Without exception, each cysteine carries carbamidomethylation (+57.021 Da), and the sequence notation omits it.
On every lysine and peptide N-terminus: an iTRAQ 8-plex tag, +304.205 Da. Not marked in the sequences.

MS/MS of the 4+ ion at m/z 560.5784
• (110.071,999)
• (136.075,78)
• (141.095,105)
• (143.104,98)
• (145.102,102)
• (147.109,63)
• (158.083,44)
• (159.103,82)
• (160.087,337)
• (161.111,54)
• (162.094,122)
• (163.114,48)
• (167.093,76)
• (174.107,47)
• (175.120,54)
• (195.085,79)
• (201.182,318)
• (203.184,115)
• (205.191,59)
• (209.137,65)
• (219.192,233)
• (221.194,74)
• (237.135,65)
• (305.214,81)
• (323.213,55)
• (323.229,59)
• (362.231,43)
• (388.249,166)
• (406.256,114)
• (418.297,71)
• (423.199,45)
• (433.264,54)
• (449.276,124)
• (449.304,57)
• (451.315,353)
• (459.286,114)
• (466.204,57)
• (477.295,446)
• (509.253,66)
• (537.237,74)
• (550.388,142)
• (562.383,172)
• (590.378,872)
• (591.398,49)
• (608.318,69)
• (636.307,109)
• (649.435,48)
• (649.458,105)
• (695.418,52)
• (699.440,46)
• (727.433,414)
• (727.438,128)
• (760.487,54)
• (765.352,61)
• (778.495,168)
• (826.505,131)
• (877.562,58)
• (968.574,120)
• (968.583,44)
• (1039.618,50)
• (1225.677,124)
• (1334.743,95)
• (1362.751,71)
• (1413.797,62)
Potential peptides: {"TALHVAAAEGHVEVVK": "almost certain"}
Mods: only the fixed ones | Chemical formula: C86[13C]14H167N27[15N]2O28 | Calculated monoisotopic mass: 2238.2946 Da | Precursor mass error: -4.5 ppm | Intensity explained: 55% | Bonds covered: 14 of 15 | From protein: Glutaminase kidney isoform, mitochondrial (Gls, D3Z7P3) | Position in protein: 593-608 | Residues whose order the peaks leave open: E9-G10
Marked peaks:
110.071,Imm-H
237.135,internal-HV
305.214,tag ion
406.256,b1
423.199,internal-EGHV
449.276,b6++
449.304,a2
451.315,y1
459.286,b2-H2O
477.295,b2
550.388,y2
562.383,a3
590.378,b3
649.458,y3
699.440,a4
727.438,b4
760.487,y4-H2O
778.495,y4
826.505,b5
877.562,y5
968.583,b7
1039.618,b8
1225.677,b10
1334.743,a11
1362.751,b11
1413.797,y11

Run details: The biological source of the sample is Mus musculus. Recorded for this sample: material: cultured fibroblast cells; time: 24 h treatment; medium: DMEM with 10% fetal bovine serum; mixed in run: normal NIH-3T3 and Ras-transformed NIH-3T3 cells treated with vehicle (DMSO), geldanamycin, PU-H71 or pochoxime A. The protein sample was treated with trypsin for digestion. These spectra were measured on TripleTOF 5600.